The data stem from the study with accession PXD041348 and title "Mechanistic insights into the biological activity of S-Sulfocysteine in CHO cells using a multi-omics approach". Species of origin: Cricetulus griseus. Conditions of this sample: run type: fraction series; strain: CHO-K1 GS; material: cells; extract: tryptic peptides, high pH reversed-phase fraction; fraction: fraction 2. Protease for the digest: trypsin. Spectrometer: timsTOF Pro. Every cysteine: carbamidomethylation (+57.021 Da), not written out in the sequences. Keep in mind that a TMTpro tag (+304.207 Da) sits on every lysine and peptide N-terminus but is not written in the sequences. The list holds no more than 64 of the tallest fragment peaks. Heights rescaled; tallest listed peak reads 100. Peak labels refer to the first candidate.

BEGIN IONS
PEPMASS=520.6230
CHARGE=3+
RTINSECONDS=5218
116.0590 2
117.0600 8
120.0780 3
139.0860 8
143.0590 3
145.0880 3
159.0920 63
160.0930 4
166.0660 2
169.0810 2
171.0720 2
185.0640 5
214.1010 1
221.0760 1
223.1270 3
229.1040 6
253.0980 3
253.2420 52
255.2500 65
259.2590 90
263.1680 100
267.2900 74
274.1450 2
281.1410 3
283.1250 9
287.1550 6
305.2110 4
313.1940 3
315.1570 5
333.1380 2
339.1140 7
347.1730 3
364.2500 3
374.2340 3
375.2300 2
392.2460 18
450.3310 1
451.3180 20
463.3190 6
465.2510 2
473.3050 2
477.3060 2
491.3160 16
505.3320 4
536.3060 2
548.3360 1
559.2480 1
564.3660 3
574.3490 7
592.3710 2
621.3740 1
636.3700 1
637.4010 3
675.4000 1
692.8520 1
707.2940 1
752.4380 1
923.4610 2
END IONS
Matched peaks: y1 = 451.3180 | y2 = 637.4010 | y3 = 752.4380 | b1 = 392.2460 | b2 = 491.3160 | b3 = 592.3710 | b6 = 923.4610 | b2-H2O = 473.3050 | b3-H2O = 574.3490 | b4-H2O = 675.4000 | a1 = 364.2500 | a2 = 463.3190 | a3 = 564.3660 | Imm-W = 159.0920
Shortlist:
* SVTTDDWK (confidence 99%)
Theoretical neutral mass: 1558.8488 Da
Precursor error: -1.1 ppm
Stretches of unproven order: T4-D5